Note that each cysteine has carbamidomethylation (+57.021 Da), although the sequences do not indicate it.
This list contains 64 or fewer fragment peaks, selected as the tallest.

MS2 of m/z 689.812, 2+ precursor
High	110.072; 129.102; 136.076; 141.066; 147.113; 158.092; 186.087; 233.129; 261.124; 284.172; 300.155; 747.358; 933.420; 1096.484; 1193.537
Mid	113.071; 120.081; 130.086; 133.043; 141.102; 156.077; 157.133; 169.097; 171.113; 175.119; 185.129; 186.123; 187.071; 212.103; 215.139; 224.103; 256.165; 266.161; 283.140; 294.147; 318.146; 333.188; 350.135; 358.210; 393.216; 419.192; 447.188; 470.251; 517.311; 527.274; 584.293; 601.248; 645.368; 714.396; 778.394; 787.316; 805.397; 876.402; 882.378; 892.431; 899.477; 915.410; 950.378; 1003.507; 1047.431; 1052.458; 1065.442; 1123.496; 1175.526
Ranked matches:
1) NAPYGEYGGWHK - secure, 99%
Mods: none; Elemental formula: C64H83N17O18; Intensity explained: 67%; Bond coverage: 10 of 11; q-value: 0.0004; Peptide ends: one end was not made by the enzyme
Peak annotations: 147.113 y1 | 284.172 y2 | 470.251 y3 | 527.274 y4 | 584.293 y5 | 747.358 y6 | 876.402 y7 | 933.420 y8 | 1096.484 y9 | 1193.537 y10 | 186.087 b2 | 283.140 b3 | 129.102 y1-H2O | 130.086 y1-NH3 | 266.161 y2-H2O | 915.410 y8-H2O | 1175.526 y10-H2O | 158.092 a2 | 141.102 int AP-CO | 169.097 int AP | 187.071 int GE | 233.129 int PY-CO | 261.124 int PY | 318.146 int PYG | 350.135 int YGE | 447.188 int PYGE | 110.072 imm. H | 136.076 imm. Y

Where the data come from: Species in the dataset: Spodoptera frugiperda and Trichoplusia ni. Recorded for this sample: strain: Sf21; material: cells; extract: tryptic peptides, high pH reversed-phase prefractionated; method: MaxQuant Andromeda peak list, HCD FTMS. The sample was digested using trypsin. The peak lists were processed by MaxQuant, which moves fragments of known charge to their 1+ m/z.